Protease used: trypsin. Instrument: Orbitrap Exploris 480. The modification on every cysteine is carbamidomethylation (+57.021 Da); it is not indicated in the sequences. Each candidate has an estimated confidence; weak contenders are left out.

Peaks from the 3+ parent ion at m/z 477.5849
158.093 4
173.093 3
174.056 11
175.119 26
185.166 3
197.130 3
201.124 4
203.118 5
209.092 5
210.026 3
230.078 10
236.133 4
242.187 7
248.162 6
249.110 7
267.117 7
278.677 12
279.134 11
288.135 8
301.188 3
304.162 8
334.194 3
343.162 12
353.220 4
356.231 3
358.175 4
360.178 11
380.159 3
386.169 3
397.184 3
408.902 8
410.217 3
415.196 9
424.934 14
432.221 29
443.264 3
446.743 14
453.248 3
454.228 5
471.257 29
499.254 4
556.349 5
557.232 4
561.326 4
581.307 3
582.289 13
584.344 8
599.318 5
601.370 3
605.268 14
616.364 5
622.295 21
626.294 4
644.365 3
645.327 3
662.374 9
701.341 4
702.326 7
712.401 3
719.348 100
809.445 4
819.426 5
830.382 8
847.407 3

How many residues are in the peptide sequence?
Residue count: 11.

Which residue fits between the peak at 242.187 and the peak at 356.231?
The interval measures 114.044 and matches asparagine (N), residue mass 114.043.

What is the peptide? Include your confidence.
LKNDIQPW[Trp->Kynurenin]QER [probable, 90%]

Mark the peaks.
y1-NH3 (158.093); y1 (175.119); internal-ND (230.078); b4(2+) (236.133); b2 (242.187); internal-PW[Trp->Kynurenin] (288.135); y2 (304.162); internal-NDI (343.162); b3 (356.231); internal-KND (358.175); y5(2+) (360.178); y3-NH3 (415.196); y3 (432.221); a4 (443.264); b4-H2O (453.248); b4-NH3 (454.228); b4 (471.257); a5 (556.349); b5 (584.344); y4-NH3 (605.268); y4 (622.295); y5-H2O (701.341); y5-NH3 (702.326); b6 (712.401); y5 (719.348); y6-NH3 (830.382); y6 (847.407)